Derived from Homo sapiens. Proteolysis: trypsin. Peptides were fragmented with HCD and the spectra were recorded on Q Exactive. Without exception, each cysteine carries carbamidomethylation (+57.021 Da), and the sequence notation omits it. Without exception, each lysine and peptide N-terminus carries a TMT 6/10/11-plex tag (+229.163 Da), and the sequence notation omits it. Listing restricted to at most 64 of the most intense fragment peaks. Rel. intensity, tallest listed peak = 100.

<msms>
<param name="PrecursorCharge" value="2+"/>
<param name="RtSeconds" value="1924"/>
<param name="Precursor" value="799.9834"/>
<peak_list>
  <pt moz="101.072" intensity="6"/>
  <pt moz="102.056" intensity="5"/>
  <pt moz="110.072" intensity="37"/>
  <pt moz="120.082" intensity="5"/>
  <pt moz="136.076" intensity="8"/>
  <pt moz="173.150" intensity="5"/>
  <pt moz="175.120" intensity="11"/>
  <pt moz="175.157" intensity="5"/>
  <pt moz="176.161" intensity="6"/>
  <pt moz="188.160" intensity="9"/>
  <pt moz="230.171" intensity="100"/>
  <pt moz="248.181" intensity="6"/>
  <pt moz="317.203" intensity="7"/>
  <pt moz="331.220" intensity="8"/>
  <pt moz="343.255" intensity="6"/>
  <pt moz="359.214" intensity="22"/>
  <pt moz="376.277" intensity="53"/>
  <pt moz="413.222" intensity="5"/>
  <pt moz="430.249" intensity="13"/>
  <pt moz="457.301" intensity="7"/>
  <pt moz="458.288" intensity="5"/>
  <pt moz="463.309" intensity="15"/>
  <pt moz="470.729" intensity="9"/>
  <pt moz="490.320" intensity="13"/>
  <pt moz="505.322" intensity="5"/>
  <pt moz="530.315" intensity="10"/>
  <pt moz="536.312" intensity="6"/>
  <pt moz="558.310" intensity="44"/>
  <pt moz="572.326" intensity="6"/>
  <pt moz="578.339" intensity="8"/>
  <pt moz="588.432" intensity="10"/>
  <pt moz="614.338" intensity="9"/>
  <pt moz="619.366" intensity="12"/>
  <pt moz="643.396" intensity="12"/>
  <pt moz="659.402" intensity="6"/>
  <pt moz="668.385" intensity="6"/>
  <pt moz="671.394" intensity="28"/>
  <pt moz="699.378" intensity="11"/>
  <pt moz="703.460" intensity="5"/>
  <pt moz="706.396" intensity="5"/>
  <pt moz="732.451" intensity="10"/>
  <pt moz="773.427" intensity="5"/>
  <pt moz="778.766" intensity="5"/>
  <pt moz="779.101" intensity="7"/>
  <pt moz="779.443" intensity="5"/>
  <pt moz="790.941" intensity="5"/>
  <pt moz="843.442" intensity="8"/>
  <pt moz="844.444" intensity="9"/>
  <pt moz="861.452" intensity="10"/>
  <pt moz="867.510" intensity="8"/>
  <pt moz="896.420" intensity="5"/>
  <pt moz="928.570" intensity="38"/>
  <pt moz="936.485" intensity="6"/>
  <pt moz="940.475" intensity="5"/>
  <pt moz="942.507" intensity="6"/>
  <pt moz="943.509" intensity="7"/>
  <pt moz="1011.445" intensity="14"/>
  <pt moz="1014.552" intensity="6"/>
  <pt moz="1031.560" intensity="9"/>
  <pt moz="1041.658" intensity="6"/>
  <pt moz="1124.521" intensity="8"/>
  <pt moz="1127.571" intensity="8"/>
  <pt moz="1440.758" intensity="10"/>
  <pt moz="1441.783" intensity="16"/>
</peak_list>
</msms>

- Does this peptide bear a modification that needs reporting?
  No.

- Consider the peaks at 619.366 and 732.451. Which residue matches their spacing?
  Peak-to-peak difference 113.085; matches leucine or isoleucine (L/I), residue mass 113.084.

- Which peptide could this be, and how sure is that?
  EAQLPVIENK (very high)

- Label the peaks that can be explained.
  101.072 Imm-Q | 102.056 Imm-E | 230.171 tag ion | 331.220 a1 | 359.214 b1 | 376.277 y1 | 430.249 b2 | 490.320 y2 | 530.315 a3 | 558.310 b3 | 619.366 y3 | 643.396 a4 | 671.394 b4 | 732.451 y4 | 867.510 b6 | 928.570 y6 | 1041.658 y7
Likely co-fragmented peptide: SFTSEDDLVK (2+, m/z 799.94): 588.432 y3 | 703.460 y4 | 896.420 b6 | 1011.445 b7